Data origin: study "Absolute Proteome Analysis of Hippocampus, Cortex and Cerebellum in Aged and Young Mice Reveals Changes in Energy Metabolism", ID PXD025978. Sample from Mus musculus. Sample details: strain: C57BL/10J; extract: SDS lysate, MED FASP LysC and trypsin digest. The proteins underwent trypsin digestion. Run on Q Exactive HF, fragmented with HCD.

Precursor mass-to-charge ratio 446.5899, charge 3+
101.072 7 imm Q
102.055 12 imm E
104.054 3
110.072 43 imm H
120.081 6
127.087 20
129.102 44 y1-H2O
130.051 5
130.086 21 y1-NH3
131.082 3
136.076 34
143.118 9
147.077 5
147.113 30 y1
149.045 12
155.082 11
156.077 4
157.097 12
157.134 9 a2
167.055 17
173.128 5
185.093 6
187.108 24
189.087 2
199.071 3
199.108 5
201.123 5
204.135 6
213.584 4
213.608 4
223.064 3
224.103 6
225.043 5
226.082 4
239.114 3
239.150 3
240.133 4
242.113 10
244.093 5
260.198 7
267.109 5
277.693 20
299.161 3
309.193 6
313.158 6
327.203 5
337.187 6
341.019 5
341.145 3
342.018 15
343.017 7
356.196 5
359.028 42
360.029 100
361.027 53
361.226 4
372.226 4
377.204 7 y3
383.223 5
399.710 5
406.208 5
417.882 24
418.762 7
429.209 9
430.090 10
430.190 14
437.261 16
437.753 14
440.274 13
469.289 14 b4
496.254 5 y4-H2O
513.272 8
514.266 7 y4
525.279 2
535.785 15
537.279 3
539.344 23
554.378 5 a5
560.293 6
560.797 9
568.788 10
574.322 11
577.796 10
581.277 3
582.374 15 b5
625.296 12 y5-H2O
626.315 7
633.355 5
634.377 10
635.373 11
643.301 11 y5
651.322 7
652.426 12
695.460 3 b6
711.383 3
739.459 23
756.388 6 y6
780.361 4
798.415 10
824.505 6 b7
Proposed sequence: AIRQIIEHTEK
Confidence in the match: 99%
Modified residues: none
Chemical formula: C58H100N18O18
Mass error: +1.2 ppm
Intensity explained: 23%
Source protein: Diacylglycerol kinase delta (Dgkd, E9PUQ8)
Protein positions: 619-629
Taxon: Mus musculus
Observed mass: 1336.748 Da
Residues the ladder does not order: A1-Q4, T9-E10